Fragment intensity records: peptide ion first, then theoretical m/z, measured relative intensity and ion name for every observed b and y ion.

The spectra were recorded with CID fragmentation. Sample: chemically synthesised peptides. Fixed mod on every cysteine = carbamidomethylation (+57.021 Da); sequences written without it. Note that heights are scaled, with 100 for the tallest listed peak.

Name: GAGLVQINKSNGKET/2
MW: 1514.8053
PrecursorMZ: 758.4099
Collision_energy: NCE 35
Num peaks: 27
299.171 6 b(4)+
377.203 2 y(3)+
382.201 2 y(7)++
398.240 11 b(5)+
434.225 4 y(4)+
441.264 2 b(9)++
495.764 3 y(9)++
526.298 5 b(6)+
548.267 3 y(5)+
559.794 2 y(10)++
570.312 1 b(12)++
609.328 12 y(11)++
634.359 13 b(13)++
635.299 13 y(6)+
639.382 32 b(7)+
665.870 4 y(12)++
694.381 12 y(13)++
698.881 100 b(14)++
877.437 27 y(8)+
881.520 7 b(9)+
968.552 5 b(10)+
990.521 18 y(9)+
1082.595 10 b(11)+
1118.580 21 y(10)+
1139.617 7 b(12)+
1217.648 11 y(11)+
1267.712 3 b(13)+

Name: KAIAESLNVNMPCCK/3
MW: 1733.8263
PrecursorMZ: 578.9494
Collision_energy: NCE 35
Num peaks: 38
192.634 1 b(4)++
234.091 1 y(3)++
257.155 1 b(5)++
282.617 14 y(4)++
307.143 4 y(2)+
313.223 5 b(3)+
348.137 7 y(5)++
357.213 2 b(7)++
384.261 4 b(4)+
405.159 15 y(6)++
414.235 13 b(8)++
454.693 12 y(7)++
463.769 53 b(9)++
467.174 6 y(3)+
511.714 15 y(8)++
513.303 22 b(5)+
520.790 48 b(10)++
564.227 100 y(4)+
568.256 27 y(9)++
586.311 23 b(11)++
600.335 2 b(6)+
611.773 16 y(10)++
634.837 2 b(12)++
676.294 4 y(11)++
695.267 18 y(5)+
711.812 4 y(12)++
713.419 12 b(7)+
714.852 8 b(13)++
768.354 4 y(13)++
794.868 9 b(14)++
803.873 6 y(14)++
809.310 37 y(6)+
827.462 19 b(8)+
908.379 4 y(7)+
926.531 13 b(9)+
1022.422 2 y(8)+
1040.573 6 b(10)+
1171.614 7 b(11)+

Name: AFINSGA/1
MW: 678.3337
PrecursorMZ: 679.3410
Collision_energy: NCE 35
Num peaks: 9
219.113 5 b(2)+
234.108 5 y(3)+
332.197 12 b(3)+
348.151 50 y(4)+
446.240 40 b(4)+
461.235 50 y(5)+
533.272 100 b(5)+
590.293 59 b(6)+
608.304 4 y(6)+

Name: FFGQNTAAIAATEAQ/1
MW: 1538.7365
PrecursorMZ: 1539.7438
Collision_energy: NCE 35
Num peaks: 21
480.224 2 b(4)+
519.241 2 y(5)+
590.278 3 y(6)+
594.267 3 b(5)+
695.315 3 b(6)+
703.362 12 y(7)+
766.352 6 b(7)+
774.399 14 y(8)+
837.389 10 b(8)+
845.436 6 y(9)+
946.484 4 y(10)+
950.473 47 b(9)+
1021.510 38 b(10)+
1060.527 3 y(11)+
1092.547 43 b(11)+
1188.585 3 y(12)+
1193.595 29 b(12)+
1245.607 17 y(13)+
1322.638 73 b(13)+
1392.675 2 y(14)+
1393.675 100 b(14)+

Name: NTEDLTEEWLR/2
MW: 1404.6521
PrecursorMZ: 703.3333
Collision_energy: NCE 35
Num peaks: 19
216.098 13 b(2)+
288.203 17 y(2)+
345.140 5 b(3)+
460.167 17 b(4)+
474.282 41 y(3)+
573.251 27 b(5)+
595.788 6 y(9)++
603.325 46 y(4)+
646.312 16 y(10)++
674.299 21 b(6)+
732.367 56 y(5)+
803.342 12 b(7)+
833.415 100 y(6)+
932.384 16 b(8)+
946.499 30 y(7)+
1061.526 64 y(8)+
1118.464 16 b(9)+
1190.569 57 y(9)+
1231.548 21 b(10)+

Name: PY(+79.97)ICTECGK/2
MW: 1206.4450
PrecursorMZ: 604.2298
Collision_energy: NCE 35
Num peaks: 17
204.134 9 y(2)+
297.631 1 y(5)++
341.090 100 b(2)+
364.165 52 y(3)+
377.647 2 y(6)++
454.174 49 b(3)+
493.208 11 y(4)+
555.703 8 y(8)++
594.255 26 y(5)+
614.204 13 b(4)+
715.252 4 b(5)+
754.286 33 y(6)+
844.295 14 b(6)+
867.370 49 y(7)+
1004.325 2 b(7)+
1061.347 2 b(8)+
1110.400 3 y(8)+

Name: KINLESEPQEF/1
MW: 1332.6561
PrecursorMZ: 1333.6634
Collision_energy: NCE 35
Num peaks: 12
469.313 2 b(4)+
520.240 12 y(4)+
598.356 12 b(5)+
649.283 2 y(5)+
685.388 6 b(6)+
814.430 100 b(7)+
911.483 4 b(8)+
978.441 2 y(8)+
1039.542 12 b(9)+
1092.484 2 y(9)+
1168.584 53 b(10)+
1205.568 1 y(10)+